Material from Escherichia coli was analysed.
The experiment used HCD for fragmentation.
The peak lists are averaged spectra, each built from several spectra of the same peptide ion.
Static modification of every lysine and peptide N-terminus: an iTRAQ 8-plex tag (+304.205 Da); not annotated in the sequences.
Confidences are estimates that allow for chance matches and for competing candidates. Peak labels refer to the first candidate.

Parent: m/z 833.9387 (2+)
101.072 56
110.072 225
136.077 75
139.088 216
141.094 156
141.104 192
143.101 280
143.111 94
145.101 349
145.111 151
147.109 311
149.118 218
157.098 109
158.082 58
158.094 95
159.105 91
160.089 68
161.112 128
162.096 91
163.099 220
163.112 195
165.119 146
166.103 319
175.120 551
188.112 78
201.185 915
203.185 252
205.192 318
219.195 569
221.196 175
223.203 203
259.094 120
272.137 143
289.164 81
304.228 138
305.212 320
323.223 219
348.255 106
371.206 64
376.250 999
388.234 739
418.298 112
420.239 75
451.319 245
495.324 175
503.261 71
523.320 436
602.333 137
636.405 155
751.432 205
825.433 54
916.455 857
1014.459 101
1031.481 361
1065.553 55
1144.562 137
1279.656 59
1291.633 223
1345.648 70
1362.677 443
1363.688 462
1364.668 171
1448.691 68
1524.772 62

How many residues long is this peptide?
Peptide length = 12 residues.

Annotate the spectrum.
b(1)+ 376.250 | y(8)+ 916.455 | y(3)+ 388.234 | y(1)+ 175.120 | b(2)+ 523.320 | y(9)+ 1031.481 | cleaved tag 305.212 | y(11)+ 1291.633 | b(4)+ 751.432 | a(2)+ 495.324 | b(3)+ 636.405 | y(2)-NH3+ 272.137 | y(5)+ 602.333 | y(10)+ 1144.562 | a(1)+ 348.255 | y(9)-NH3+ 1014.459 | y(1)-NH3+ 158.094 | y(2)+ 289.164 | y(4)+ 503.261 | y(3)-NH3+ 371.206 | b(9)+ 1279.656 | imm(Q) 101.072 | b(7)+ 1065.553 | p-NH3++ 825.433

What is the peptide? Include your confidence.
  AFIN(+0.98)GQEVDVNR (confidence 0.99)

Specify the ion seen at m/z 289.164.
The annotation at m/z 289.164 is y(2)+, which stands for the last 2 residues (NR), charge 1+.

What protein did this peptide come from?
Probable L,D-transpeptidase ErfK/SrfK (erfK, P39176), residues 276 to 287.